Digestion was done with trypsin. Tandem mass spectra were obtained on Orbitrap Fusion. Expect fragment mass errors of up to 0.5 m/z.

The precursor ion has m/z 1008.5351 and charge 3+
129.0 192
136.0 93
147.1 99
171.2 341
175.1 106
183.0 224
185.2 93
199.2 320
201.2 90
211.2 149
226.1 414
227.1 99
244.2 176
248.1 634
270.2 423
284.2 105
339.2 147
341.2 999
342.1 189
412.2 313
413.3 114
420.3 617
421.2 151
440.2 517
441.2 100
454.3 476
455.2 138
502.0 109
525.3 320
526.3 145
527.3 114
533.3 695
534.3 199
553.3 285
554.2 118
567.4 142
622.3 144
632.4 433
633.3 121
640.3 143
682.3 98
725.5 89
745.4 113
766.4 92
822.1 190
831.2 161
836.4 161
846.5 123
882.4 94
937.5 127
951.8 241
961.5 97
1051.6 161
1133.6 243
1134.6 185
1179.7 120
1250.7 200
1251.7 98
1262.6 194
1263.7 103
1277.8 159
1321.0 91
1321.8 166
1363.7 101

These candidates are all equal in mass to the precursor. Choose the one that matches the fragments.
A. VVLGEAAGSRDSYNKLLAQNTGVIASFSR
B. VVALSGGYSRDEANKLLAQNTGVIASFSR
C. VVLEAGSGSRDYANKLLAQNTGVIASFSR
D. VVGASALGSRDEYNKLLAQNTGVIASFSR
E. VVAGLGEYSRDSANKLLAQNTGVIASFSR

Answer B: VVALSGGYSRDEANKLLAQNTGVIASFSR. Count of matched b and y ions: 16 for A, 19 for B, 15 for C, 14 for D and 17 for E.

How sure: near certain
Peak labels: 175.1 y1 | 567.4 y5 | 284.2 y5++ | 341.2 y6++ | 836.4 y8 | 937.5 y9 | 1051.6 y10 | 1179.7 y11 | 1250.7 y12 | 1363.7 y13 | 1277.8 y24++ | 1321.0 y25++ | 199.2 b2 | 270.2 b3 | 553.3 b11++ | 831.2 b16++ | 244.2 y2-H2O | 822.1 b16-H2O++ | 171.2 a2 | 136.0 Y immonium | 1251.7 y12 M+1